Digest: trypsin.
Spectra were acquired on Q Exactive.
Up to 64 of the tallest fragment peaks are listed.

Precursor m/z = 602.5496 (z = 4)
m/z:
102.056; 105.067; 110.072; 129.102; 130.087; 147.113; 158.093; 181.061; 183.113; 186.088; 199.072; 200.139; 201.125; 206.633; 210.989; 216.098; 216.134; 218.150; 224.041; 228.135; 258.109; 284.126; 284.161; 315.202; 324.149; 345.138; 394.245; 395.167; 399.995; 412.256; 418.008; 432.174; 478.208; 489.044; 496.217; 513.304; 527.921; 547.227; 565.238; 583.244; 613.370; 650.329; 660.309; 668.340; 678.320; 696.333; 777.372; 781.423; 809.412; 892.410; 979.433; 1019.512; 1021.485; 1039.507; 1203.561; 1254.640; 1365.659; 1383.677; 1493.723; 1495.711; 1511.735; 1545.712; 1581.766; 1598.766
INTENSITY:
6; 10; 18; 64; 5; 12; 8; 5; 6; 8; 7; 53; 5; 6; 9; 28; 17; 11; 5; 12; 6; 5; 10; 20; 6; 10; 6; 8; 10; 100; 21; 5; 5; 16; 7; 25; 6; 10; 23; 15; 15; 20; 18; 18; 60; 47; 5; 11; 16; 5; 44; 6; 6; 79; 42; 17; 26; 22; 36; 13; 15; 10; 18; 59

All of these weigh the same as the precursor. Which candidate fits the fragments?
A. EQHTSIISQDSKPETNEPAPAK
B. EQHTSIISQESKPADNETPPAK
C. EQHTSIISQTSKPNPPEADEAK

The answer is B. The b and y ion matches total 12 for A, 17 for B and 11 for C.

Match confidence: 99%
Peak assignments: a1 102.06; immonium H 110.07; y1-H2O 129.10; y1-NH3 130.09; y1 147.11; y2-H2O 200.14; y2-NH3 201.13; y4++ 206.63; internal-SQ 216.10; internal-SK 216.13; y2 218.15; b2 258.11; internal-PAD 284.13; y3 315.20; internal-SQE 345.14; y4-H2O 394.25; b3 395.17; y4 412.26; internal-SQES 432.17; b4-H2O 478.21; b4 496.22; y5 513.30; b5-H2O 565.24; b5 583.24; a6 668.34; b6-H2O 678.32; b6 696.33; a7 781.42; b7 809.41; y10 1039.51; y12 1254.64; y13-H2O 1365.66; y13 1383.68; y14-H2O 1493.72; y14 1511.74; y15 1598.77